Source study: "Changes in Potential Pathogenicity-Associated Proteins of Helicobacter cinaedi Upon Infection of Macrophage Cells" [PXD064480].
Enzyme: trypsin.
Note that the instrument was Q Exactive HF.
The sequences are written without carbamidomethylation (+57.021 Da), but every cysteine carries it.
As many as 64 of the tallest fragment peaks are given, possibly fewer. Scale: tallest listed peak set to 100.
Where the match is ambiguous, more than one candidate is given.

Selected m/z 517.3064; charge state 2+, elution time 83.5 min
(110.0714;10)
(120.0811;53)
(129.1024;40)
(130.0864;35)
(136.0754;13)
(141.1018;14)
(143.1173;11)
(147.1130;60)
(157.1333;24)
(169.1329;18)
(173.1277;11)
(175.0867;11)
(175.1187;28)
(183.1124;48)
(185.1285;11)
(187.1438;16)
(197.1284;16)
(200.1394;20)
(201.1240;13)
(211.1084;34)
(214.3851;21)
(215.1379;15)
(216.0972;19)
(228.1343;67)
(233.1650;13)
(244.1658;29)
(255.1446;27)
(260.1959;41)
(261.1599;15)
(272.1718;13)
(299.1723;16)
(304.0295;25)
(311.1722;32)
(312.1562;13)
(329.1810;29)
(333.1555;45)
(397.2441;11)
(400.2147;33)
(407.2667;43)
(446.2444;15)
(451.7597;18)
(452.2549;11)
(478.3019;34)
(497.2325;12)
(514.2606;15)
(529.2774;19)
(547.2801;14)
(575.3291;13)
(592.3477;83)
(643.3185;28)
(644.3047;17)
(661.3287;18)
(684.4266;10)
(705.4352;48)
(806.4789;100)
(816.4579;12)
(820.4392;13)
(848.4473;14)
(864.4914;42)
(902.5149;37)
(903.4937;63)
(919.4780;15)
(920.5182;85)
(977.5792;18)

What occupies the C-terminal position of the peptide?
Lysine, i.e. K.

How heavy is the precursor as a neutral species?
That works out to 1032.598 Da: (m/z − 1.00728) × 2.

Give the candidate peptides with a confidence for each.
INTLNAFIK
Match probability: 99%

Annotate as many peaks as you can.
- 806.4789: y7+
- 920.5182: y8+
- 592.3477: y5+
- 228.1343: b2+
- 903.4937: y8-NH3+
- 147.1130: y1+
- 120.0811: F immonium
- 705.4352: y6+
- 333.1555: internal-NAF
- 407.2667: y3+
- 260.1959: y2+
- 129.1024: y1-H2O+
- 902.5149: y8-H2O+
- 130.0864: y1-NH3+
- 211.1084: b2-NH3+
- 478.3019: y4+
- 311.1722: b3-H2O+
- 329.1810: b3+
- 200.1394: a2+
- 216.0972: internal-NT
- 451.7597: y8-H2O++
- 197.1284: internal-TL-H2O
- 187.1438: internal-TL-CO
- 299.1723: internal-LNA
- 215.1379: internal-TL
- 261.1599: internal-FI
- 312.1562: b3-NH3+
- 233.1650: internal-FI-CO
- 575.3291: y5-NH3+
- 452.2549: y8-NH3++

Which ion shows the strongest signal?
m/z 806.4789 is due to y7+, that is, the last 7 residues (TLNAFIK), charge 1+.